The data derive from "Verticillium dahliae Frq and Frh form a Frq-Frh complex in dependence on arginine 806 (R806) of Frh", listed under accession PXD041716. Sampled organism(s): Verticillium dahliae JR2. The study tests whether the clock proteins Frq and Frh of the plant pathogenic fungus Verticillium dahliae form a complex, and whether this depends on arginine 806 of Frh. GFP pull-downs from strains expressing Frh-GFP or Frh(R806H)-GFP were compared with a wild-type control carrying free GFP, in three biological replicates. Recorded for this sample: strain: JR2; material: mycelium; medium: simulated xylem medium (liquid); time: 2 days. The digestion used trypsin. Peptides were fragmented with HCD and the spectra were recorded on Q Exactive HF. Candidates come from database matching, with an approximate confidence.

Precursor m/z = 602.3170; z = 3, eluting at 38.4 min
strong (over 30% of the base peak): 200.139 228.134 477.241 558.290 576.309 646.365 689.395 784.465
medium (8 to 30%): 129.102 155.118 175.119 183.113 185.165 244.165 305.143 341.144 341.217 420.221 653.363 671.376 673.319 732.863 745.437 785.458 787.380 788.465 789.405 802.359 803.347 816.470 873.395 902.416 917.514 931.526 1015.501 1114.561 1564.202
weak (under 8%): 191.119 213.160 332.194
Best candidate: NLLTC[Carbamidomethyl]ASQTAVSAANRK, probable
Chemical formula: C73H129N25O26S
Mass error: +1.7 ppm
Backbone bonds with an ion: 6 of 16
Protein match: Succinate dehydrogenase [ubiquinone] flavoprotein subunit, mitochondrial (BJF96_g2083, A0A2J8F223)
Residues: 571-587
Explained peaks: y1-H2O = 129.102, a2 = 200.139, b2 = 228.134, b3 = 341.217, y11-NH3++ = 558.290, y6 = 646.365, y14++ = 732.863, y7 = 745.437, y15++ = 789.405, y8 = 816.470, y9 = 917.514
Probable co-eluting peptide: VEKSEVDDIVLVGGSTR [z=3] - y1 = 175.119, y4 = 420.221, y5 = 477.241, y6 = 576.309, y7 = 689.395, b7 = 787.380, y8 = 788.465, b10 = 1114.561